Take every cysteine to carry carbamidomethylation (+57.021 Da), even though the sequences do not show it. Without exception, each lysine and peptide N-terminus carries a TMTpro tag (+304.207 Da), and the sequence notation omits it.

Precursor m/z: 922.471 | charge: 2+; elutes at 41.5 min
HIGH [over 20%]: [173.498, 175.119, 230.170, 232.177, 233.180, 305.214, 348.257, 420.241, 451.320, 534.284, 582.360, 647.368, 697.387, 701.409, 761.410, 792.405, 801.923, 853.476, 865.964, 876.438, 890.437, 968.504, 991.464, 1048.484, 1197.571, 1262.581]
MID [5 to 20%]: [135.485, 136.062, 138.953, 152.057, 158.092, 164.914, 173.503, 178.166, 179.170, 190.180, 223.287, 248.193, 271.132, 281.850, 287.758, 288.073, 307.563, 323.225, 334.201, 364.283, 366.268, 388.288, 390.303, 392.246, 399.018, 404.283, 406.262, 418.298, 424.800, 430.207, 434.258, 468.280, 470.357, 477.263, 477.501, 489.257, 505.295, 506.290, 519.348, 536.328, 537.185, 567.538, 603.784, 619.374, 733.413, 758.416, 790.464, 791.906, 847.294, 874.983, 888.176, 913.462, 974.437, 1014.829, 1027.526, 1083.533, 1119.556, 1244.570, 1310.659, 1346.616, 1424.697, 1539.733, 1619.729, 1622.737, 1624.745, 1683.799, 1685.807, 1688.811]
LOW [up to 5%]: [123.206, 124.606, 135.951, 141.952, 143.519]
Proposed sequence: DNLNDDGVDMK, 0.99
Formula: C64[13C]14H128N16[15N]4O28S | Calculated monoisotopic mass: 1842.9279 Da | Matched intensity: 45% | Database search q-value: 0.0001 | Source protein: Tyrosine-protein kinase Lyn (Lyn, Q07014) | Location: 10-20 | Protein's organism: Rattus norvegicus | Precursor neutral mass: 1842.927 Da
Annotated peaks: 451.320: y1+ | 582.360: y2+ | 697.387: y3+ | 853.476: y5+ | 968.504: y6+ | 1083.533: y7+ | 1197.571: y8+ | 1310.659: y9+ | 1424.697: y10+ | 420.241: b1+ | 534.284: b2+ | 647.368: b3+ | 761.410: b4+ | 876.438: b5+ | 991.464: b6+ | 1048.484: b7+ | 1262.581: b9+ | 974.437: b6-NH3+ | 1244.570: b9-H2O+ | 392.246: a1+ | 506.290: a2+ | 619.374: a3+ | 733.413: a4+ | 913.462: p-H2O++ | 305.214: cleaved tag

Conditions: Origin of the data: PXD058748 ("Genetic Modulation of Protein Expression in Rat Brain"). The material is from Rattus norvegicus. Conditions of this sample: material: whole brain. Proteolytic enzyme: trypsin. Tandem mass spectra were obtained on Orbitrap Fusion by means of HCD fragmentation.